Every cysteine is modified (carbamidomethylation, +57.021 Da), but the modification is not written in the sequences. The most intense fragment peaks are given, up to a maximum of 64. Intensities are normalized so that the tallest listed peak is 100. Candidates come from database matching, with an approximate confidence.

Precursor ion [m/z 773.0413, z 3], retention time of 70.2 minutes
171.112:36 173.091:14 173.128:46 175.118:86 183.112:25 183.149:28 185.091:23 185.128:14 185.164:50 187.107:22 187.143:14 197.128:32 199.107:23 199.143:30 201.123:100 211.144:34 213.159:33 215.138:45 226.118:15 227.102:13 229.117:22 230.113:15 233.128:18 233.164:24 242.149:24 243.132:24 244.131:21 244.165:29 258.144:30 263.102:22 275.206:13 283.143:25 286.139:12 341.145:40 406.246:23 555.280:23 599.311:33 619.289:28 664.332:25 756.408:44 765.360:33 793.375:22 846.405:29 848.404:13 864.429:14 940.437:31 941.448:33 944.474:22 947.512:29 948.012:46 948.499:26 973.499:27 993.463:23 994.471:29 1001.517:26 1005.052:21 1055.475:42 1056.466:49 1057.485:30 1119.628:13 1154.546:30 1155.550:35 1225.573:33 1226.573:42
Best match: DIKESLCFVAVDFEEEMKK
Match confidence: 99%
Formula: C102H161N23O34S2 | Precursor error: +0.1 ppm | Matched intensity: 29% | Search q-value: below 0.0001
Assigned peaks:
ion	m/z
a2	201.123
b2	229.117
y2	275.206
int(AVD)	286.139
y3	406.246
b5-18	555.280
y5	664.332
y6	793.375
b7	846.405
y7	940.437
y7 isotope	941.448
b8	993.463
y8	1055.475
y9	1154.546
y9 isotope	1155.550
y10	1225.573
y10 isotope	1226.573

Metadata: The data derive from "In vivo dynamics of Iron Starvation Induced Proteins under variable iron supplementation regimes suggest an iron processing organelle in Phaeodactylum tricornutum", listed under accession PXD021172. The biological source of the sample is Phaeodactylum tricornutum. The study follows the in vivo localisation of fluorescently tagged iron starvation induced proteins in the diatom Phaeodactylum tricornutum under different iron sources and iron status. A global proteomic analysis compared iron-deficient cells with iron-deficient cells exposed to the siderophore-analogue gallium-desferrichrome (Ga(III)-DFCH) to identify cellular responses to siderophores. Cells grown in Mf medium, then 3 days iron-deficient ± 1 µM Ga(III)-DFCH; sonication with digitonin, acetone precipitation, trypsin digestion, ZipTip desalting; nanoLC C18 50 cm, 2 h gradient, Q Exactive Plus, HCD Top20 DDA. Sample conditions: material: cells. Enzyme used for proteolysis: trypsin. The experiment used Q Exactive Plus as its mass spectrometer.